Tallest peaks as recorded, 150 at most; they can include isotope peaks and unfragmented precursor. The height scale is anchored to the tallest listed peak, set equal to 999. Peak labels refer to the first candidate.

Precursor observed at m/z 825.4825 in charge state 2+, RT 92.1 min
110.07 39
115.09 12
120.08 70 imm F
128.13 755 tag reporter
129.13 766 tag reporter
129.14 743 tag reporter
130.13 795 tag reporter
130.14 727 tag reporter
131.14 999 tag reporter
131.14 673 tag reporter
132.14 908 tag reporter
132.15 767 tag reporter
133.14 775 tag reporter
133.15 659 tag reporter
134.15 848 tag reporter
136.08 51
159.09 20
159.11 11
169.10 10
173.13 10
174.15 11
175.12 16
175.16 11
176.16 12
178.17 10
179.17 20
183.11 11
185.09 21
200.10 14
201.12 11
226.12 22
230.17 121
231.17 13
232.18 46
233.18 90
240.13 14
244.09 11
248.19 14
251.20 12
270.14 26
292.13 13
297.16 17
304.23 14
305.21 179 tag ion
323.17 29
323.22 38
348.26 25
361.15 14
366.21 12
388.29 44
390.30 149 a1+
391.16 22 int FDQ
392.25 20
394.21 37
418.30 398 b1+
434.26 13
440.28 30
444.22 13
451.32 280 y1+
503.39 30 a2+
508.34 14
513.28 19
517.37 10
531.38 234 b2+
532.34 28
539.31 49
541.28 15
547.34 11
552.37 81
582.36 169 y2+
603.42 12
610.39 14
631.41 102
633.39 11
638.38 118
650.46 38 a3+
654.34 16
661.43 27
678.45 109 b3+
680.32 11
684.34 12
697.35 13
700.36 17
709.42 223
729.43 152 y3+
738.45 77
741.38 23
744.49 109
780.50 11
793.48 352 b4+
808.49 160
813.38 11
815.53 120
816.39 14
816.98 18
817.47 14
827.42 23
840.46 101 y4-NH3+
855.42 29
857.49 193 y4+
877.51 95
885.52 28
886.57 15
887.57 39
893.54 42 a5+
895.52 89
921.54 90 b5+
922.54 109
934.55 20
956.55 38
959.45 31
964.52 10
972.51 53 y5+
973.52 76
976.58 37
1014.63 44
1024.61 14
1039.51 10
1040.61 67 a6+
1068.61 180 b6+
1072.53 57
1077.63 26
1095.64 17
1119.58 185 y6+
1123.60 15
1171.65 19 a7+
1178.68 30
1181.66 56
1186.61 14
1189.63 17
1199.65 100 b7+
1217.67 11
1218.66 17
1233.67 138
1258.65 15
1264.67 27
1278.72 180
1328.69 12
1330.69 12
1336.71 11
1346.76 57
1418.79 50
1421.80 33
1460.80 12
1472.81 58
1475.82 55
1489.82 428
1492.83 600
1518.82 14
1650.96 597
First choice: [+304.2071]-LLFDQFMK[+304.2071] (prob. 0.99)
PTMs: a TMTpro tag on the N-terminus and a TMTpro tag on K8
Theoretical neutral mass: 1648.9508 Da
Error: -0.2 ppm
Intensity explained: 69%
Bond coverage: 7 of 7
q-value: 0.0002
Protein's organism: Rattus norvegicus
Measured neutral mass: 1648.950 Da
Order not shown by the fragments: none

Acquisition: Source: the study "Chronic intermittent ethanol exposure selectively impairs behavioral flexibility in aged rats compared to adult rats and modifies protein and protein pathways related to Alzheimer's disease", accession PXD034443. Sample organism: Rattus norvegicus. Sample conditions: material: hippocampus; time: aged (70 weeks old at start); tmt mix: ethanol gavage and water gavage rats; fraction: 22. Digestion protease: trypsin. The instrument used was Q Exactive HF.